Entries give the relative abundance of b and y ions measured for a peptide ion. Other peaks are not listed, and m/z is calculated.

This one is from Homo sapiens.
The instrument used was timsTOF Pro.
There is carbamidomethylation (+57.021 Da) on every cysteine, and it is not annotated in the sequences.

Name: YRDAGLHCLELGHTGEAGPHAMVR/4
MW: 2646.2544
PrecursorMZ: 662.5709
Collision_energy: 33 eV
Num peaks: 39
274.187 237 y2
320.172 442 b2
355.692 532 y6++
384.203 385 y7++
405.228 229 y3
407.204 418 b7++
419.721 901 y8++
435.199 516 b3
476.265 557 y4
487.219 442 b8++
512.753 270 y10++
543.761 524 b9++
563.257 418 b5
563.277 737 y11++
608.282 213 b10++
613.324 377 y5
631.807 524 y12++
660.317 737 y13++
664.824 246 b11++
676.341 999 b6
693.335 221 b12++
710.377 229 y6
716.859 516 y14++
761.865 491 b13++
767.398 516 y7
781.381 90 y15++
812.388 270 b14++
813.400 303 b7
837.923 639 y16++
838.435 581 y8
917.938 90 y17++
940.939 679 b17++
967.478 90 y9
969.450 344 b18++
973.431 197 b8
986.467 336 y18++
1017.976 246 b19++
1024.499 164 y10
1125.547 352 y11

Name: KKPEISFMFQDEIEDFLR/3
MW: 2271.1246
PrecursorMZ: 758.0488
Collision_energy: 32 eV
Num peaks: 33
288.203 382 y2
354.250 268 b3
396.716 354 y6++
415.742 325 b7++
435.271 411 y3
461.237 308 y7++
481.262 428 b8++
550.298 308 y4
554.797 457 b9++
582.780 234 y9++
596.377 74 b5
618.826 400 b10++
656.314 417 y10++
676.339 131 b11++
679.341 999 y5
683.409 205 b6
721.835 245 y11++
740.861 502 b12++
792.425 485 y6
795.369 285 y12++
797.403 251 b13++
830.477 211 b7
861.924 263 b14++
921.468 63 y7
961.518 280 b8
992.972 263 b16++
1008.475 63 y16++
1036.495 388 y8
1049.514 211 b17++
1108.586 217 b9
1164.553 228 y9
1236.645 120 b10
1311.622 57 y10

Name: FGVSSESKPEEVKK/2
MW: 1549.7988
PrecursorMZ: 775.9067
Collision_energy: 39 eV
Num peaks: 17
275.208 307 y2
304.166 564 b3
374.276 564 y3
478.230 999 b5
503.319 445 y4
607.272 237 b6
632.361 346 y5
694.304 396 b7
729.414 564 y6
822.399 277 b8
857.509 218 y7
919.452 574 b9
944.541 435 y8
1073.584 99 y9
1177.537 237 b11
1247.648 821 y11
1403.738 406 y13

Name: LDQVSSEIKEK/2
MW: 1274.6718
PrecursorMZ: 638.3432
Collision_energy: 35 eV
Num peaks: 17
229.118 275 b2
276.155 199 y2
357.177 804 b3
404.250 334 y3
456.245 163 b4
517.334 115 y4
543.277 235 b5
646.377 366 y5
733.409 354 y6
759.352 103 b7
820.441 999 y7
872.436 96 b8
919.509 434 y8
1000.531 96 b9
1047.568 107 y9
1129.573 111 b10
1162.595 155 y10

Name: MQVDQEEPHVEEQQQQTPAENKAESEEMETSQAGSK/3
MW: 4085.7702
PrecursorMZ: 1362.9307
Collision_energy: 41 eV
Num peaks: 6
362.203 428 y4
474.202 410 b4
602.260 945 b5
807.384 999 y8
860.345 500 b7
1446.141 945 b25++

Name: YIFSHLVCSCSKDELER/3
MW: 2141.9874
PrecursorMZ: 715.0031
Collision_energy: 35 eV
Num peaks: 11
424.223 649 b3
438.725 661 y7++
546.288 791 y4
562.256 726 y9++
661.315 765 y5
677.800 999 b11++
691.806 791 y11++
748.348 130 y12++
761.398 765 b6
816.877 545 y13++
876.442 130 y7

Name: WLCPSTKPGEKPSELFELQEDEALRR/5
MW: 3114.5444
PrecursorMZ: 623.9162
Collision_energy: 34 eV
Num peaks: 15
322.696 999 y5++
460.201 661 b3
508.760 769 y8++
515.341 297 y4
565.302 769 y9++
629.823 621 y10++
644.384 310 y5
703.357 851 y11++
759.411 580 y6
824.420 553 y13++
867.936 999 y14++
916.463 864 y15++
1016.512 297 y8
1073.542 351 y18++
1122.069 783 y19++

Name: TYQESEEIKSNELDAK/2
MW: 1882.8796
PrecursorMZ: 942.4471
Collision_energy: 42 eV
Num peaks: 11
265.118 522 b2
333.177 433 y3
393.177 999 b3
446.261 322 y4
575.304 411 y5
609.251 533 b5
689.346 588 y6
776.378 255 y7
1017.557 122 y9
1146.600 866 y10
1275.643 522 y11

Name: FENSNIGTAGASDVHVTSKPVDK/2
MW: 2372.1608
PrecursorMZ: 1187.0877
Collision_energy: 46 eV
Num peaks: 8
458.261 337 y4
592.236 116 b5
673.388 999 y6
705.320 430 b6
774.436 767 y7
1010.563 290 y9
1109.631 325 y10
1668.855 383 y17

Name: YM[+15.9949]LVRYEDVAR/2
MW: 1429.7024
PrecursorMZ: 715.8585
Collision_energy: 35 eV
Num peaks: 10
345.224 593 y3
424.190 548 b3
460.251 999 y4
523.258 488 b4
589.294 180 y5
679.360 75 b5
842.423 676 b6
971.466 188 b7
1086.492 353 b8
1256.598 203 b10

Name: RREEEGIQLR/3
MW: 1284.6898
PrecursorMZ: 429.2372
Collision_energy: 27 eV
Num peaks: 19
221.630 147 b3++
286.151 327 b4++
288.203 626 y2
379.183 581 b6++
416.262 999 y3
422.730 209 y7++
435.725 333 b7++
487.251 451 y8++
499.754 502 b8++
529.346 310 y4
556.296 265 b9++
565.302 372 y9++
571.295 356 b4
586.367 497 y5
700.337 198 b5
715.410 147 y6
757.359 135 b6
844.452 124 y7
870.443 288 b7

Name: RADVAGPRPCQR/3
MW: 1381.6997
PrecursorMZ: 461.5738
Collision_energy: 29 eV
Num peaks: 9
343.172 530 b3
412.230 674 b8++
442.241 265 b4
463.208 253 y3
471.240 999 y8++
520.775 614 y9++
560.261 566 y4
570.299 289 b6
613.807 927 y11++